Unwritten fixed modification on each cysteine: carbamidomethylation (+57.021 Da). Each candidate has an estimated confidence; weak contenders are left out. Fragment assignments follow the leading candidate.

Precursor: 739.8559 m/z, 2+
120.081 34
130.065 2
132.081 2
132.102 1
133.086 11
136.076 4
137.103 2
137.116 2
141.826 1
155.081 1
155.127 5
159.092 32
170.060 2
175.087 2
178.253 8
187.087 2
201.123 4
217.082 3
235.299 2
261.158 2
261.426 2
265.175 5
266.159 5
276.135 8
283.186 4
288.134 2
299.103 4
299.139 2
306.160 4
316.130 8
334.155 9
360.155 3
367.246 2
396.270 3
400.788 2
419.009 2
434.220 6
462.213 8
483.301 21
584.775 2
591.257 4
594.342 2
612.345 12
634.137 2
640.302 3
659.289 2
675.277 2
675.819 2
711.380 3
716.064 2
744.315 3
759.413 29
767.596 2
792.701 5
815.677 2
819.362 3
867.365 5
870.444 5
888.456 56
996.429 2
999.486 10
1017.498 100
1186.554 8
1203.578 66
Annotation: 155.127 = y1; 283.186 = y2; 396.270 = y3; 483.301 = y4; 612.345 = y5; 759.413 = y6; 888.456 = y7; 1017.498 = y8; 1203.578 = y9; 276.135 = b3; 462.213 = b4; 591.257 = b5; 867.365 = b7; 137.116 = y1-18; 265.175 = y2-18; 266.159 = y2-17; 870.444 = y7-18; 999.486 = y8-18; 1186.554 = y9-17; 434.220 = a4; 201.123 = int SL; 217.082 = int ES; 288.134 = int WE-28; 306.160 = int FW-28; 316.130 = int WE; 334.155 = int FW; 120.081 = imm(F); 159.092 = imm(W)
Candidates, best first: {"AGFWEEFESLQK[+8.0142]": 0.99}
PTMs: a heavy SILAC label on K12
Mass error: +0.2 ppm
Matched intensity: 82%
Bond coverage: 9 of 11
Measured neutral mass: 1477.697 Da
Residues the ladder does not order: A1-F3

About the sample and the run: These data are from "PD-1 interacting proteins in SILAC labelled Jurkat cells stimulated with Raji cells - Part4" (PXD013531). The sample under study is from Homo sapiens. Experimental condition: strain: Jurkat T cells with heavy-labelled Raji B cells; material: PD-1-OST affinity-purified complexes from cell lysate; extract: Strep-Tactin affinity purification. Enzyme used for proteolysis: trypsin. These spectra were measured on Orbitrap Fusion Lumos. The software merged each recognised isotope cluster into one peak at charge 1.